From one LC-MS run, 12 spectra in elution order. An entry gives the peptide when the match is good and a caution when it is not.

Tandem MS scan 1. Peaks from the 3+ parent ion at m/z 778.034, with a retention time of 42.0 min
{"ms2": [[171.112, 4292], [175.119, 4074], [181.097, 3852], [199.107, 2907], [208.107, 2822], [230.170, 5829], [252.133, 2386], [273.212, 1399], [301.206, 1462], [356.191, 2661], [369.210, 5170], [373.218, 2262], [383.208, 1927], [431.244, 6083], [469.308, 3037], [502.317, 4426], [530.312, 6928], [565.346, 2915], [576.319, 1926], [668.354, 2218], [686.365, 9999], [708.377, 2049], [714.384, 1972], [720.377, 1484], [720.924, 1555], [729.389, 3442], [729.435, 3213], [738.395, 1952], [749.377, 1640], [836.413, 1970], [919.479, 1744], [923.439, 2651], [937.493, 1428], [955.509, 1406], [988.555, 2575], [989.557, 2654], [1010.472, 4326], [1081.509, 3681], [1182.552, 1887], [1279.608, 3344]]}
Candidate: (tmt)-SNVSS(ph)PATPTASSSSSTTPTR
Assignment confidence: fair
Not ruled out: (tmt)-SNVS(ph)SPATPTASSSSSTTPTR (speculative); (tmt)-SNVSSPAT(ph)PTASSSSSTTPTR (speculative)
Too few site-determining ions to place the modification firmly.
Protein match: TP53-binding protein 1 (TP53BP1, Q12888); Position in protein: 1631-1651; Organism: Homo sapiens
Assigned peaks for the first candidate:
* 171.112 = int(TP-CO)
* 175.119 = y1
* 181.097 = int(TP-H2O)
* 199.107 = int(TP)
* 230.170 = intact tag
* 356.191 = y3-NH3
* 373.218 = y3
* 431.244 = b2
* 502.317 = a3
* 530.312 = b3
* 686.365 = b5-H3PO4
* 749.377 = y7
* 836.413 = y8
* 923.439 = y9
* 955.509 = b8-H3PO4
* 1010.472 = y10
* 1081.509 = y11
* 1182.552 = y12
* 1279.608 = y13

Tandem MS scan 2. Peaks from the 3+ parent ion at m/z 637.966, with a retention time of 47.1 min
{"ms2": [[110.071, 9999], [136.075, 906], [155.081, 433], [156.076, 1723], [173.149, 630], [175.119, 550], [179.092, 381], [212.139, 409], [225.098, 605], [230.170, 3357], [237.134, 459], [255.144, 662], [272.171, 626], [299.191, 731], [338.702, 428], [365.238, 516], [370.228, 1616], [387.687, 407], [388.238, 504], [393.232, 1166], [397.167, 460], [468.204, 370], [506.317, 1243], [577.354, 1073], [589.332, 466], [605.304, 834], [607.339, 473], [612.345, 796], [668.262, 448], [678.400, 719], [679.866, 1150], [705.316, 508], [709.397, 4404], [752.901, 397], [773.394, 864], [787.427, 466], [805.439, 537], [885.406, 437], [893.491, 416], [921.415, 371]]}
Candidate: (tmt)-YLATSQPRPDSSGS(ph)H
Assignment confidence: tentative
Not ruled out: (tmt)-YLATSQPRPDSS(ph)GSH (speculative); (tmt)-YLATSQPRPDS(ph)SGSH (speculative)
Too few site-determining ions to place the modification firmly.
Protein match: Protein tweety homolog 3 (TTYH3, Q9C0H2); Position in protein: 509-523; Organism: Homo sapiens
Assigned peaks for the first candidate:
* 110.071 = Imm-H
* 136.075 = Imm-Y
* 156.076 = y1
* 225.098 = y2-H3PO4
* 230.170 = intact tag
* 365.238 = a1
* 393.232 = b1
* 506.317 = b2
* 577.354 = b3
* 605.304 = parent-H3PO4^3
* 668.262 = y12^2
* 678.400 = b4
* 679.866 = b10^2
* 893.491 = b6
* 921.415 = y9-H3PO4

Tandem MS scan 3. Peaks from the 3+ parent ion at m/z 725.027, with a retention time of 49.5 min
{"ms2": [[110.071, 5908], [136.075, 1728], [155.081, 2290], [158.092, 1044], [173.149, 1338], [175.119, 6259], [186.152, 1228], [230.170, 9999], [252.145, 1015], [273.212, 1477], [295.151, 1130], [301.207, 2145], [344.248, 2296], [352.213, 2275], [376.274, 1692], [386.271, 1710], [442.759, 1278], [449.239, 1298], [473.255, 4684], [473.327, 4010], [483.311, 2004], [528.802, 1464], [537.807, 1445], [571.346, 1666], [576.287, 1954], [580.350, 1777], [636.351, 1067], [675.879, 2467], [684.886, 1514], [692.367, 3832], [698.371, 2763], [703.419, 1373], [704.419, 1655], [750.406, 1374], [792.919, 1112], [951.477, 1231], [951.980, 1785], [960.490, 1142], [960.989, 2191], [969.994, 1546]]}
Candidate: (tmt)-AGDGS(ph)SVK(tmt)EVETYHR
Assignment confidence: tentative
Not ruled out: (tmt)-AGDGSS(ph)VK(tmt)EVETYHR (tentative)
Too few site-determining ions to place the modification firmly.
Protein match: ATPase family AAA domain-containing protein 2 (ATAD2, Q6PL18); Position in protein: 56-70; Organism: Homo sapiens
Assigned peaks for the first candidate:
* 110.071 = Imm-H
* 136.075 = Imm-Y
* 158.092 = y1-NH3
* 175.119 = y1
* 230.170 = intact tag
* 273.212 = a1
* 295.151 = y2-NH3
* 301.207 = b1
* 473.255 = b3
* 576.287 = y4
* 636.351 = b9-H3PO4^2
* 692.367 = parent-H3PO4^3
* 750.406 = b11-H3PO4^2

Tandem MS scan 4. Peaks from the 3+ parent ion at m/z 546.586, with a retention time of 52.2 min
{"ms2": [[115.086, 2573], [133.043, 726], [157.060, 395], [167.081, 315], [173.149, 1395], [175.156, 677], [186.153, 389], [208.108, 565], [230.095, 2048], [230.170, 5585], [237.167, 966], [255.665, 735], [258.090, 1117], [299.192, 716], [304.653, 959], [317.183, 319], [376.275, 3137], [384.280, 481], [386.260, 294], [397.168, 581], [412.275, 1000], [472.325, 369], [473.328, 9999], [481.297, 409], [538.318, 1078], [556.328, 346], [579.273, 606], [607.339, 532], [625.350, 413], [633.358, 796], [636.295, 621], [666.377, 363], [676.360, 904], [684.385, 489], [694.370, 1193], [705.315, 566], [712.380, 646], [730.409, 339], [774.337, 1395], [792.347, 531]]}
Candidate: (tmt)-S(ph)LSGSS(ph)PC(cam)PK(tmt)
Assignment confidence: tentative
Not ruled out: (tmt)-S(ph)LS(ph)GSSPC(cam)PK(tmt) (speculative); (tmt)-S(ph)LSGS(ph)SPC(cam)PK(tmt) (speculative)
Too few site-determining ions to place the modification firmly.
Protein match: Serine/arginine repetitive matrix protein 2 (SRRM2, Q9UQ35); Position in protein: 778-787; Organism: Homo sapiens
Assigned peaks for the first candidate:
* 133.043 = Imm-C(cam)
* 230.095 = int(PC(cam)-CO)
* 230.170 = intact tag
* 237.167 = y2^2
* 258.090 = int(PC(cam))
* 317.183 = y3^2
* 376.275 = y1
* 397.168 = b1
* 412.275 = b2-H3PO4
* 473.328 = y2
* 556.328 = b4-H3PO4
* 579.273 = b3-H2O
* 633.358 = y3
* 636.295 = b4-H2O
* 730.409 = y4

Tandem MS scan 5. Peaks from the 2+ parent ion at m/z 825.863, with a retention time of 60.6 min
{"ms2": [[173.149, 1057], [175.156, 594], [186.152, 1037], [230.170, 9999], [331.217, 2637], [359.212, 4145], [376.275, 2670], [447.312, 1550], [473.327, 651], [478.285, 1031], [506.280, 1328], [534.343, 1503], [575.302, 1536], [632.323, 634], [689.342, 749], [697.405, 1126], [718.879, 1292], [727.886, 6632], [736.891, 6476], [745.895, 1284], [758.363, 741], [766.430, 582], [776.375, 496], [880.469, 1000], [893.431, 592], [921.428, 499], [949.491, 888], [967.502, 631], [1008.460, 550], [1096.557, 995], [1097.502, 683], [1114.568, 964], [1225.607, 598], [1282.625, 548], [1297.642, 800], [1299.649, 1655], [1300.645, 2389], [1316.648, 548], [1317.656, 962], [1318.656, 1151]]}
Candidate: (tmt)-EFS(ph)GGS(ph)YSAK(tmt)
Assignment confidence: firm
PTMs: a TMT 6/10/11-plex tag on the N-terminus, phosphorylation on S3, phosphorylation on S6 and a TMT 6/10/11-plex tag on K10; Theoretical neutral mass: 1649.7145 Da; Protein match: Serine/threonine-protein kinase MRCK alpha (CDC42BPA, Q5VT25); Position in protein: 1649-1658; Organism: Homo sapiens
Assigned peaks:
* 230.170 = intact tag
* 331.217 = a1
* 359.212 = b1
* 376.275 = y1
* 447.312 = y2
* 478.285 = a2
* 506.280 = b2
* 534.343 = y3
* 575.302 = b3-H3PO4
* 632.323 = b4-H3PO4
* 689.342 = b5-H3PO4
* 697.405 = y4
* 766.430 = y5-H3PO4
* 880.469 = y7-H3PO4
* 921.428 = y6

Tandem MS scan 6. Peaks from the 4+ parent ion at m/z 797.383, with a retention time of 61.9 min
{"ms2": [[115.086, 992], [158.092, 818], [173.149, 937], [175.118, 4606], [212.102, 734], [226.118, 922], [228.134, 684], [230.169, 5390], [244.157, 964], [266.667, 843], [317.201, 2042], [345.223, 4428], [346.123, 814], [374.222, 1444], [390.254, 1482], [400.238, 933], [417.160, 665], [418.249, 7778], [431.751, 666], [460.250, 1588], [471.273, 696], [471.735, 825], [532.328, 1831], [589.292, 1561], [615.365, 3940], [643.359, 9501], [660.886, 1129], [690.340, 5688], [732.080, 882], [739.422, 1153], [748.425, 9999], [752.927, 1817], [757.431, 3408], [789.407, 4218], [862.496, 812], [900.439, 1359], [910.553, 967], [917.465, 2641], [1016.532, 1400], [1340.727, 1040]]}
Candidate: (tmt)-STPQPPS(ph)GK(tmt)TT(ph)PNSGDVQVTEDAVR
Assignment confidence: tentative
Not ruled out: (tmt)-STPQPPS(ph)GK(tmt)TTPNS(ph)GDVQVTEDAVR (speculative); (tmt)-STPQPPSGK(tmt)TT(ph)PNS(ph)GDVQVTEDAVR (speculative); (tmt)-STPQPPS(ph)GK(tmt)T(ph)TPNSGDVQVTEDAVR (speculative)
Too few site-determining ions to place the modification firmly.
Protein match: General transcription factor IIF subunit 1 (GTF2F1, P35269); Position in protein: 436-460; Organism: Homo sapiens
Assigned peaks for the first candidate:
* 158.092 = y1-NH3
* 175.118 = y1
* 212.102 = int(PN)
* 226.118 = int(PQ)
* 228.134 = int(VQ)
* 230.169 = intact tag
* 317.201 = b1
* 345.223 = y3
* 346.123 = int(TED)
* 390.254 = a2
* 400.238 = b2-H2O
* 417.160 = int(TEDA)
* 418.249 = b2
* 460.250 = y4
* 589.292 = y5
* 615.365 = a4
* 643.359 = b4
* 660.886 = b9-H3PO4^2
* 690.340 = y6
* 789.407 = y7
* 900.439 = y8-NH3
* 917.465 = y8
* 1016.532 = y9

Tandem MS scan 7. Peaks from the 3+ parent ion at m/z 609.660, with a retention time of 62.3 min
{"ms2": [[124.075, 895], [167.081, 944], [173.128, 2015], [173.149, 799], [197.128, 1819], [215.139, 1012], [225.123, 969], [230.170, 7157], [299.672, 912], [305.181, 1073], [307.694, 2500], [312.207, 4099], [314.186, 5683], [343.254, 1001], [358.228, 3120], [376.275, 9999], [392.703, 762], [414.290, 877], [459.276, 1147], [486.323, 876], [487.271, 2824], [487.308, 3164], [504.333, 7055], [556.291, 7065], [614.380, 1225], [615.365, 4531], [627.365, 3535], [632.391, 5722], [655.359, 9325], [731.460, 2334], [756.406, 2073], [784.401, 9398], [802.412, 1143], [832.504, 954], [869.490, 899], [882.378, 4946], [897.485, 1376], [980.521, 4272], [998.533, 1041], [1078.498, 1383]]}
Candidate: (tmt)-QES(ph)VELTVQQK(tmt)
Assignment confidence: firm
PTMs: a TMT 6/10/11-plex tag on the N-terminus, phosphorylation on S3 and a TMT 6/10/11-plex tag on K11; Theoretical neutral mass: 1825.9592 Da; Protein match: FYVE, RhoGEF and PH domain-containing protein 1 (FGD1, P98174); Position in protein: 363-373; Organism: Homo sapiens
Assigned peaks:
* 197.128 = int(LT-H2O)
* 215.139 = int(LT)
* 230.170 = intact tag
* 358.228 = b1
* 376.275 = y1
* 459.276 = a2
* 486.323 = y2-H2O
* 487.271 = b2
* 487.308 = y2-NH3
* 504.333 = y2
* 556.291 = b3-H3PO4
* 614.380 = y3-H2O
* 615.365 = y3-NH3
* 632.391 = y3
* 655.359 = b4-H3PO4
* 731.460 = y4
* 784.401 = b5-H3PO4
* 832.504 = y5
* 882.378 = b5
* 897.485 = b6-H3PO4
* 998.533 = b7-H3PO4
* 1078.498 = b7-H2O

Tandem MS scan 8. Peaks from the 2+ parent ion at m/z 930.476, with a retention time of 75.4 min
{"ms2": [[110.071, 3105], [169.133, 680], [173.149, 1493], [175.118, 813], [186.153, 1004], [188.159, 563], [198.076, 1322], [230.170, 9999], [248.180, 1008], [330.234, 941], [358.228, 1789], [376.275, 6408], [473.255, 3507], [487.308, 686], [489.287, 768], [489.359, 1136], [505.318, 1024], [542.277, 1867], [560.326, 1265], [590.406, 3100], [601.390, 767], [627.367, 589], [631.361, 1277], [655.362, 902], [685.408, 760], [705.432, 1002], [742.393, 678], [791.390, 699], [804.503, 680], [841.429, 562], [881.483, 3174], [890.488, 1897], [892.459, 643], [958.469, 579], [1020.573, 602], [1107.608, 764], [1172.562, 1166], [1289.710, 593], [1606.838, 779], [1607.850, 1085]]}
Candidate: (tmt)-QDS(ph)LSSEVDTLK(tmt)
Assignment confidence: firm
PTMs: a TMT 6/10/11-plex tag on the N-terminus, phosphorylation on S3 and a TMT 6/10/11-plex tag on K12; Theoretical neutral mass: 1858.9331 Da; Protein match: Golgin subfamily A member 3 (GOLGA3, Q08378); Position in protein: 463-474; Organism: Homo sapiens
Assigned peaks:
* 230.170 = intact tag
* 330.234 = a1
* 358.228 = b1
* 376.275 = y1
* 473.255 = b2
* 489.359 = y2
* 542.277 = b3-H3PO4
* 590.406 = y3
* 655.362 = b4-H3PO4
* 705.432 = y4
* 742.393 = b5-H3PO4
* 804.503 = y5
* 881.483 = parent-H3PO4^2
* 958.469 = b7-H3PO4
* 1020.573 = y7
* 1107.608 = y8
* 1172.562 = b9-H3PO4
* 1289.710 = y10-H3PO4

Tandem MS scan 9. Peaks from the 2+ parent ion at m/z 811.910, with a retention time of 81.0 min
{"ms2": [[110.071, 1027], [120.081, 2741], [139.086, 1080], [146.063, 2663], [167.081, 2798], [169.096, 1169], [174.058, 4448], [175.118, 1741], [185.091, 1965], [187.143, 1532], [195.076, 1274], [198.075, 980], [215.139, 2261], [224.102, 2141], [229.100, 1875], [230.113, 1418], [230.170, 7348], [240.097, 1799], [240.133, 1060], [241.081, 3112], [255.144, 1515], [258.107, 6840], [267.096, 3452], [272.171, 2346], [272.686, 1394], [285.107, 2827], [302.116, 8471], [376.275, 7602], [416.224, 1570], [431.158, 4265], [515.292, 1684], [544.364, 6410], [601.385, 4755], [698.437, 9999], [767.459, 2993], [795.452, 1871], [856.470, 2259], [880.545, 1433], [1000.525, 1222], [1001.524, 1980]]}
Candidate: (ac)-MQELTLS(ph)PGPAK(tmt)
Assignment confidence: firm
PTMs: acetylation on the N-terminus, phosphorylation on S7 and a TMT 6/10/11-plex tag on K12; Theoretical neutral mass: 1621.7990 Da; Protein match: Isoform 2 of N-alpha-acetyltransferase 80 (NAA80, Q93015-2); Position in protein: 1-12; Organism: Homo sapiens
Assigned peaks:
* 146.063 = a1
* 169.096 = int(PA)
* 174.058 = b1
* 187.143 = int(LT-CO)
* 215.139 = int(LT)
* 230.113 = int(QE-CO)
* 230.170 = intact tag
* 240.097 = int(QE-H2O)
* 258.107 = int(QE)
* 302.116 = b2
* 376.275 = y1
* 431.158 = b3
* 544.364 = y3
* 601.385 = y4
* 698.437 = y5
* 767.459 = y6-H3PO4
* 880.545 = y7-H3PO4

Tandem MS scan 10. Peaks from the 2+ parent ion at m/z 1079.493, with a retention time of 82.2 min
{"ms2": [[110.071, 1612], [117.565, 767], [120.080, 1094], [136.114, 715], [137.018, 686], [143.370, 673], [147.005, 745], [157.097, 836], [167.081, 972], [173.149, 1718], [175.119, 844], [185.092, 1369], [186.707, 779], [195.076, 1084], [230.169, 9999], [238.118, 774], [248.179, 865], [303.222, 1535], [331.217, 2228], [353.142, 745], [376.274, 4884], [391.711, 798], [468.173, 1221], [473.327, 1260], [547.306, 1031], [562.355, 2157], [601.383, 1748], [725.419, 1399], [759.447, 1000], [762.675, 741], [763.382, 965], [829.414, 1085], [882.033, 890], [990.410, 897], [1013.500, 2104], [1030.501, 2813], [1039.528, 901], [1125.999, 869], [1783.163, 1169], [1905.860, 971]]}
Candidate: (tmt)-TFS(ph)SEEEEANYWK(tmt)
Assignment confidence: fair
Not ruled out: (tmt)-TFSS(ph)EEEEANYWK(tmt) (speculative)
Too few site-determining ions to place the modification firmly.
Protein match: Nuclear distribution protein nudE homolog 1 (NDE1, Q9NXR1); Position in protein: 7-19; Organism: Homo sapiens
Assigned peaks for the first candidate:
* 120.080 = Imm-F
* 230.169 = intact tag
* 303.222 = a1
* 331.217 = b1
* 376.274 = y1
* 547.306 = b3-H3PO4
* 562.355 = y2
* 725.419 = y3
* 763.382 = b5-H3PO4
* 990.410 = b6
* 1030.501 = parent-H3PO4^2
* 1039.528 = y6

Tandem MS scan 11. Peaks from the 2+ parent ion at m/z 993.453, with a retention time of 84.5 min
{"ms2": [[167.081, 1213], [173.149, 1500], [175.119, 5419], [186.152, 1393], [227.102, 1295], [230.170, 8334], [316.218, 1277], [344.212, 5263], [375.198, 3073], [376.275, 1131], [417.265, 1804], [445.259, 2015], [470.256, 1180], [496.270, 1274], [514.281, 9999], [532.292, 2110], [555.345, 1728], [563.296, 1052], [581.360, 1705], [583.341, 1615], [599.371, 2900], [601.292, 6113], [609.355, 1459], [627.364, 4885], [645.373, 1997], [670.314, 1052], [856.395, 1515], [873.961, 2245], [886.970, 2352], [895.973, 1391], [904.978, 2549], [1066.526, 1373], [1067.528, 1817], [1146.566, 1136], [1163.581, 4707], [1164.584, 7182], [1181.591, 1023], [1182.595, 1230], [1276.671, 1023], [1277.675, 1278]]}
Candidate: (tmt)-NTS(ph)LPPLWS(ph)PEAER
Assignment confidence: firm
PTMs: a TMT 6/10/11-plex tag on the N-terminus, phosphorylation on S3 and phosphorylation on S9; Theoretical neutral mass: 1984.8900 Da; Protein match: Nuclear pore complex protein Nup153 (NUP153, P49790); Position in protein: 201-214; Organism: Homo sapiens
Assigned peaks:
* 175.119 = y1
* 227.102 = int(PE)
* 230.170 = intact tag
* 316.218 = a1
* 344.212 = b1
* 375.198 = y3
* 417.265 = a2
* 445.259 = b2
* 514.281 = b3-H3PO4
* 601.292 = y5
* 627.364 = b4-H3PO4
* 670.314 = y6-H3PO4
* 856.395 = y7-H3PO4
* 1066.526 = y9-H3PO4
* 1067.528 = y9-H3PO4 iso1
* 1163.581 = y10-H3PO4
* 1276.671 = y11-H3PO4
* 1277.675 = y11-H3PO4 iso1

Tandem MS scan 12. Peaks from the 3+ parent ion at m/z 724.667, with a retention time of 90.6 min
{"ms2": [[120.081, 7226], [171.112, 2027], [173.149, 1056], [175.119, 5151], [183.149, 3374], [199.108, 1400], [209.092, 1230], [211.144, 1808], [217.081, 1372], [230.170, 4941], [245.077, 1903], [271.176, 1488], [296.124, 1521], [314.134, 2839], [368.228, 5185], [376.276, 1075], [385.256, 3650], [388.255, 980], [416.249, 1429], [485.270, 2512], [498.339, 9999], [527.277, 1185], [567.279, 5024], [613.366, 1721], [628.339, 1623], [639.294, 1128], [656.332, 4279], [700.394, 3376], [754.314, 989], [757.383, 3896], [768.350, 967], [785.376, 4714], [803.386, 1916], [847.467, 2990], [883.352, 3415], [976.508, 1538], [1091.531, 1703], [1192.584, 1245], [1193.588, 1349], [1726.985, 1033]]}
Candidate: (tmt)-WS(ph)GNEPTDEFSDLPLR
Assignment confidence: firm
PTMs: a TMT 6/10/11-plex tag on the N-terminus and phosphorylation on S2; Theoretical neutral mass: 2170.9775 Da; Protein match: DISP complex protein LRCH3 (LRCH3, Q96II8); Position in protein: 323-338; Organism: Homo sapiens
Assigned peaks:
* 120.081 = Imm-F
* 171.112 = int(PT-CO)
* 175.119 = y1
* 183.149 = int(LP-CO)
* 199.108 = int(PT)
* 211.144 = int(LP)
* 217.081 = int(TD)
* 230.170 = intact tag
* 245.077 = int(DE)
* 271.176 = y2-NH3
* 296.124 = int(PTD-H2O)
* 314.134 = int(PTD)
* 368.228 = y3-NH3
* 385.256 = y3
* 388.255 = a1
* 416.249 = b1
* 485.270 = b2-H3PO4
* 498.339 = y4
* 613.366 = y5
* 656.332 = b4-H3PO4
* 700.394 = y6
* 754.314 = b4
* 785.376 = b5-H3PO4
* 847.467 = y7
* 883.352 = b5
* 976.508 = y8
* 1091.531 = y9
* 1192.584 = y10
* 1193.588 = y10 iso1

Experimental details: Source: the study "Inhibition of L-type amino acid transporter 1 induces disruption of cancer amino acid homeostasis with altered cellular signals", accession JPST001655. Taxon: Homo sapiens. Conditions of this sample: material: biliary tract cancer cells; strain: KKU-100; time: 15 min; extract: Fe(III)-IMAC phosphopeptide enrichment. Cleaved with trypsin. Spectra were acquired on Q Exactive.